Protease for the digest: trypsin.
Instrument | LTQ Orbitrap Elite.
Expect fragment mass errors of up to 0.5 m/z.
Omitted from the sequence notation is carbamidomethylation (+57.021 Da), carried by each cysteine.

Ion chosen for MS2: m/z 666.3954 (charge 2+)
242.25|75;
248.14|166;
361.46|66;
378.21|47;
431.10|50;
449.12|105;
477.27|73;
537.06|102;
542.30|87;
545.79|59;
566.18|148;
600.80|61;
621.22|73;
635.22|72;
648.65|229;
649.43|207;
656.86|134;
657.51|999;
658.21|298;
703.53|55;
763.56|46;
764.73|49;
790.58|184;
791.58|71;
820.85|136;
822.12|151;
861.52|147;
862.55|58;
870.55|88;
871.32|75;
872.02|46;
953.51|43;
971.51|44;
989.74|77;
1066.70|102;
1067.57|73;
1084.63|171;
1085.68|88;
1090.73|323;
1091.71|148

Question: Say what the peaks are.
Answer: 248.14 = y2, 361.46 = y3, 703.53 = y7, 790.58 = y8, 861.52 = y9, 989.74 = y10, 1090.73 = y11, 545.79 = y11²⁺, 242.25 = b2, 542.30 = b5, 971.51 = b10, 1084.63 = b11, 537.06 = y11-H2O²⁺, 953.51 = b10-H2O, 1066.70 = b11-H2O, 657.51 = prec-H2O²⁺, 658.21 = prec-NH3²⁺, 791.58 = y8 13C, 862.55 = y9 13C, 1085.68 = b11 13C, 1091.71 = y11 13C

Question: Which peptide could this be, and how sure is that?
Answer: LQTQASATVAIPK(+4)
Posterior probability: 99%

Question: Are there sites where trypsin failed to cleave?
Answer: The peptide contains none.

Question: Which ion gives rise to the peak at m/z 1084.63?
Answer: m/z: 1084.63 | Ion: b11 | Description: the first 11 residues (LQTQASATVAI), charge 1+

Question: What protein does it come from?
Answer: Vigilin (HDLBP, Q00341), residues 147 to 159.

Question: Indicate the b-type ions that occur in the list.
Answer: b2, b5, b10 and b11.